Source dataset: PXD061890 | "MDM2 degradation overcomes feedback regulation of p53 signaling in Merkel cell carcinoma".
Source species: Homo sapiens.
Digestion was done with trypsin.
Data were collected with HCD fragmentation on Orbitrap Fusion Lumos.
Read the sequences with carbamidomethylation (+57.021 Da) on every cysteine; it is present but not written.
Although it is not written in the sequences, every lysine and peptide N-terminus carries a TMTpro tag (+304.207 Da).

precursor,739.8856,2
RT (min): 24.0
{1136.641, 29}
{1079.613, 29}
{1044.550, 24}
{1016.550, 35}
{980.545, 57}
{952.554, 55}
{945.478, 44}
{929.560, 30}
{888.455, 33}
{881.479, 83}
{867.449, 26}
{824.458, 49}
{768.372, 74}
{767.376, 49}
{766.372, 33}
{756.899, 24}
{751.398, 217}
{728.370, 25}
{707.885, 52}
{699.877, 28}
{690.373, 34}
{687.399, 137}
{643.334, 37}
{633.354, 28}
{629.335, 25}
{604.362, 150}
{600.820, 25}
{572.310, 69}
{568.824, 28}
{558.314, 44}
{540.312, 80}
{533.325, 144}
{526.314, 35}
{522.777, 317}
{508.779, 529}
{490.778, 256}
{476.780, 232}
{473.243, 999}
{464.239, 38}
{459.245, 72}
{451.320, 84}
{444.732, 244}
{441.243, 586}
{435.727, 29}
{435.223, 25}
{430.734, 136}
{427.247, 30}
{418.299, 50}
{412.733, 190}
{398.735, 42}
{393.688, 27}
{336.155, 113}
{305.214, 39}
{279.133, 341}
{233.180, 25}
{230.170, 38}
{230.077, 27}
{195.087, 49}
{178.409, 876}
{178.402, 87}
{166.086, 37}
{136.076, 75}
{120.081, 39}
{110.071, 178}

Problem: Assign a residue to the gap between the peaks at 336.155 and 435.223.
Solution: Between the peaks lies a gap of 99.068, matching valine (V), for which the residue mass is 99.068.

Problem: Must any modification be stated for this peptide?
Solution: Yes, it carries oxidation on M4.

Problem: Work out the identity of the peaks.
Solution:
* 279.13 = y2
* 336.16 = y3
* 435.22 = y4
* 728.37 = y7
* 418.30 = b1
* 533.33 = b2
* 604.36 = b3
* 751.40 = b4
* 888.46 = b5
* 444.73 = b5 2+
* 945.48 = b6
* 473.24 = b6 2+
* 1044.55 = b7
* 522.78 = b7 2+
* 572.31 = b8 2+
* 600.82 = b9 2+
* 687.40 = b4-CH4SO
* 824.46 = b5-CH4SO
* 435.73 = b5-H2O 2+
* 881.48 = b6-CH4SO
* 464.24 = b6-H2O 2+
* 980.55 = b7-CH4SO
* 1079.61 = b8-CH4SO
* 1136.64 = b9-CH4SO
* 1016.55 = a7
* 707.89 = parent-CH4SO 2+
* 195.09 = int HG
* 110.07 = immonium H
* 136.08 = immonium Y
* 305.21 = intact tag

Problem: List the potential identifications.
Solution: IDAM[Oxidation]HGVVGPY
How sure: 99%

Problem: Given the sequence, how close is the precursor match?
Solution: We calculate m/z 739.8853, so the error is +0.4 ppm.

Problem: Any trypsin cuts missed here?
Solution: Missed sites: 0.

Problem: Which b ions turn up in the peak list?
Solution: b1, b2, b3, b4, b5, b6, b7, b8 and b9.